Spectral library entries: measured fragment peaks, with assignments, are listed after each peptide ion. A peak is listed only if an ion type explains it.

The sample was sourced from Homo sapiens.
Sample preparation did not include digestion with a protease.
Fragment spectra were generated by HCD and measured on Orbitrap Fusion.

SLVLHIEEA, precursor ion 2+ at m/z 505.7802
86.096 1.00 (immonium L/I); 90.055 0.12 (y1+); 102.055 0.07 (immonium E); 110.071 0.23 (immonium H); 173.129 0.66 (a2+);
201.087 0.16 (y2-H2O+); 201.124 0.27 (b2+); 300.192 0.30 (b3+); 461.256 0.12 (b8++); 711.368 0.09 (y6+);
792.460 0.12 (b7+); 810.436 0.26 (y7+); 921.505 0.09 (b8+)
Confidence: strong

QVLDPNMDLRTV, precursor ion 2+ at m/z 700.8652
200.139 0.47 (a2+); 201.123 0.08 (y2-H2O+); 210.124 0.13 (b2-H2O+); 212.103 0.10 (internal PN); 228.134 0.21 (b2+);
229.118 0.11 (internal LD); 323.207 0.07 (b3-H2O+); 438.234 0.12 (b4-H2O+); 456.246 0.07 (b4+); 458.171 0.07 (internal DPNM);
473.244 0.14 (y8++); 473.746 0.15 (y8++ iso1); 488.319 0.38 (y4+); 603.347 0.09 (y5+); 691.859 0.28 (parent-H2O++);
734.385 0.09 (y6+); 848.428 0.11 (y7+); 928.459 0.17 (y8-NH3+); 945.482 1.00 (y8+); 1060.506 0.16 (y9+);
1061.512 0.18 (y9+ iso1); 1173.594 0.24 (y10+); 1174.596 0.30 (y10+ iso1)
Confidence: very strong

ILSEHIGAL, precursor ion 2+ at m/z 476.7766
84.044 0.02 (immonium E-H2O); 86.096 1.00 (immonium L/I); 110.071 0.25 (immonium H); 132.102 0.12 (y1+); 173.128 0.04 (internal LS-CO);
185.128 0.03 (y2-H2O+); 199.181 0.28 (a2+); 201.123 0.05 (internal LS); 227.176 0.16 (b2+); 267.109 0.03 (internal EH);
336.130 0.07 (internal SEH-H2O); 354.141 0.15 (internal SEH); 411.230 0.03 (b8++); 467.226 0.08 (internal LSEH); 467.773 0.10 (parent-H2O++);
510.304 0.03 (y5+); 552.315 0.02 (a5+); 580.310 0.04 (b5+); 708.369 0.03 (y7-H2O+); 726.379 0.43 (y7+);
821.452 0.14 (b8+); 839.463 0.12 (y8+)
Confidence: very strong

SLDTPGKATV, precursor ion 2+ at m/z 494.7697
84.081 0.24 (immonium K-NH3); 86.096 0.52 (immonium L/I); 118.086 0.17 (y1+); 173.128 1.00 (a2+); 201.123 0.34 (b2+);
219.134 0.07 (y2+); 283.177 0.19 (internal PGK); 316.150 0.14 (b3+); 354.214 0.10 (internal PGKA); 417.198 0.15 (b4+);
455.262 0.07 (internal PGKAT); 485.763 0.29 (parent-H2O++); 554.329 0.05 (y6-H2O+); 572.340 0.50 (y6+); 673.387 0.12 (y7+);
770.405 0.10 (b8+); 788.413 0.39 (y8+); 871.450 0.10 (b9+)
Confidence: very strong